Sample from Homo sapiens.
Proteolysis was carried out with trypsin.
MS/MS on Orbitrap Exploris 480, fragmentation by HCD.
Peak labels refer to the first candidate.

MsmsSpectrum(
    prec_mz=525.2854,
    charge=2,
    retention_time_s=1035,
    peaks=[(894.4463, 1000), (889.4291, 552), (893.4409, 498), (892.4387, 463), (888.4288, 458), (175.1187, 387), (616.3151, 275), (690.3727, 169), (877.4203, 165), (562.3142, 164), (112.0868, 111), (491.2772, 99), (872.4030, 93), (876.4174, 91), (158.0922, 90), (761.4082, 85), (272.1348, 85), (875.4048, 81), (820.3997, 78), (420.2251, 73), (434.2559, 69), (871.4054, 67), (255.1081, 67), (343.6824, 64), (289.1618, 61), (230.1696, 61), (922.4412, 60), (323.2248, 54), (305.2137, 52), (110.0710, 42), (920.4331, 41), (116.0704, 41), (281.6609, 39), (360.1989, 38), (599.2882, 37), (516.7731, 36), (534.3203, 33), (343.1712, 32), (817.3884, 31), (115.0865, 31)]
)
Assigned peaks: 175.1187 -> y1, 616.3151 -> y6, 690.3727 -> b4, 562.3142 -> b3, 112.0868 -> immonium R-NH3, 491.2772 -> b2, 158.0922 -> y1-NH3, 761.4082 -> b5, 272.1348 -> y2-NH3, 434.2559 -> b1, 289.1618 -> y2, 305.2137 -> cleaved tag, 360.1989 -> y3, 599.2882 -> y6-NH3, 516.7731 -> prec-NH3^2, 534.3203 -> a3, 343.1712 -> y3-NH3
What it could be:
1. (tmtpro)-EGAQANR [0.99]
PTMs: a TMTpro tag on the N-terminus | Formula: C36[13C]7H73N13[15N]2O15 | Monoisotopic mass: 1048.5586 Da | Bonds covered: 6 of 6 | Protein's organism: Homo sapiens | Order taken from the database: none